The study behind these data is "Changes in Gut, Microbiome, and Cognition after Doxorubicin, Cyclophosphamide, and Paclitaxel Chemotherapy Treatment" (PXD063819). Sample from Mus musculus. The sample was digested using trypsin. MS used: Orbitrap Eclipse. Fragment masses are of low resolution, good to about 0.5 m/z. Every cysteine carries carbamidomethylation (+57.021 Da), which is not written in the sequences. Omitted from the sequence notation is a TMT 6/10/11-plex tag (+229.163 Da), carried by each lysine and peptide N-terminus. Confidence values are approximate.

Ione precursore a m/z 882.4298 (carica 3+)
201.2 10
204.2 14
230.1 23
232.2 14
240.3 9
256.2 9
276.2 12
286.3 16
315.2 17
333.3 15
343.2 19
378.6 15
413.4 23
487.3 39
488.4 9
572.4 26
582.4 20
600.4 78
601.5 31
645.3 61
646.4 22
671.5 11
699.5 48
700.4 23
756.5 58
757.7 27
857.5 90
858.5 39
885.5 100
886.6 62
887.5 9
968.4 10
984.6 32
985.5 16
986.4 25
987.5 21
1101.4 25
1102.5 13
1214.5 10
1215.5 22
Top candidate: IGSIVGEVCATDLDEPDTMHTR (confidence 0.99)
Calculated monoisotopic mass: 2644.2676 Da; Matched intensity: 82%; From protein: Desmocollin-2 (Dsc2, P55292); Location: 258-279; Organism: Mus musculus; Precursor neutral mass: 2644.268 Da
Labelled peaks: 885.5 [b7], 857.5 [y7], 600.4 [b4], 886.6 [b7 13C], 645.3 [y5], 756.5 [b6], 699.5 [b5], 487.3 [b3], 858.5 [y7 13C], 984.6 [b8], 601.5 [b4 13C], 757.7 [b6 13C], 572.4 [a4], 986.4 [y8], 1101.4 [y9], 700.4 [b5 13C], 646.4 [y5 13C], 582.4 [b4-18], 343.2 [b1], 315.2 [a1], 985.5 [b8 13C], 1102.5 [y9 13C], 276.2 [y2], 671.5 [a5], 1214.5 [y10], 968.4 [y8-18], 488.4 [b3 13C]